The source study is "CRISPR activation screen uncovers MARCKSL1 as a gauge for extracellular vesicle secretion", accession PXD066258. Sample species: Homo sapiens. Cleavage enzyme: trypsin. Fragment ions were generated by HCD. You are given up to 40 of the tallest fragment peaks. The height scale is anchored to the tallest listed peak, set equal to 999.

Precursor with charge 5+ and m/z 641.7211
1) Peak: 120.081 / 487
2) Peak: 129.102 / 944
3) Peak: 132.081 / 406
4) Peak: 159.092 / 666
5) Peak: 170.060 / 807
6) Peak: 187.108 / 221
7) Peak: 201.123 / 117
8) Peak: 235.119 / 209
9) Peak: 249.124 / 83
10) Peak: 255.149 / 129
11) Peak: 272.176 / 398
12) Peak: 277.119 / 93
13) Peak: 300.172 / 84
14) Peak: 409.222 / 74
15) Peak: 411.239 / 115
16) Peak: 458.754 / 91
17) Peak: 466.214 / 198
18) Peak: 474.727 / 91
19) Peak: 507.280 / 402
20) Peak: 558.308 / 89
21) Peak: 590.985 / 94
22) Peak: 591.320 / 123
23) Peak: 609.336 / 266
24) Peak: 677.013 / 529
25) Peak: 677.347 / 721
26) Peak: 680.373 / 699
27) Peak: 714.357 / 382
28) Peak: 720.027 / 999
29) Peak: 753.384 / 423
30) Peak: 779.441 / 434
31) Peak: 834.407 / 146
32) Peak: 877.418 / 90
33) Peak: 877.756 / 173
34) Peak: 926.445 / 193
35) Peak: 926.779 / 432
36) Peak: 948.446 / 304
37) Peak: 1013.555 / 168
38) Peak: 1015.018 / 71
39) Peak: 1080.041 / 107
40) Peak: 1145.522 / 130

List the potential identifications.
- WIKFEEDVEEETERWGKPHVASLSFR - almost certain, 99%

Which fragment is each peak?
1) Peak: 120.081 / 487 immonium F
2) Peak: 129.102 / 944 ?
3) Peak: 132.081 / 406 ?
4) Peak: 159.092 / 666 immonium W
5) Peak: 170.060 / 807 ?
6) Peak: 187.108 / 221 ?
7) Peak: 201.123 / 117 internal SL
8) Peak: 235.119 / 209 internal PH
9) Peak: 249.124 / 83 internal FE-CO
10) Peak: 255.149 / 129 ?
11) Peak: 272.176 / 398 a2
12) Peak: 277.119 / 93 internal FE
13) Peak: 300.172 / 84 b2
14) Peak: 409.222 / 74 y3
15) Peak: 411.239 / 115 b3-NH3
16) Peak: 458.754 / 91 y8++
17) Peak: 466.214 / 198 b7-NH3++
18) Peak: 474.727 / 91 b7++
19) Peak: 507.280 / 402 y9++
20) Peak: 558.308 / 89 b4-NH3
21) Peak: 590.985 / 94 y15+++
22) Peak: 591.320 / 123 y5-H2O
23) Peak: 609.336 / 266 y5
24) Peak: 677.013 / 529 y17+++
25) Peak: 677.347 / 721 y17+++ 13C
26) Peak: 680.373 / 699 y6
27) Peak: 714.357 / 382 ?
28) Peak: 720.027 / 999 y18+++
29) Peak: 753.384 / 423 ?
30) Peak: 779.441 / 434 y7
31) Peak: 834.407 / 146 y21+++
32) Peak: 877.418 / 90 y22+++
33) Peak: 877.756 / 173 y22+++ 13C
34) Peak: 926.445 / 193 y23+++
35) Peak: 926.779 / 432 y23+++ 13C
36) Peak: 948.446 / 304 b7
37) Peak: 1013.555 / 168 y9
38) Peak: 1015.018 / 71 y17++
39) Peak: 1080.041 / 107 ?
40) Peak: 1145.522 / 130 ?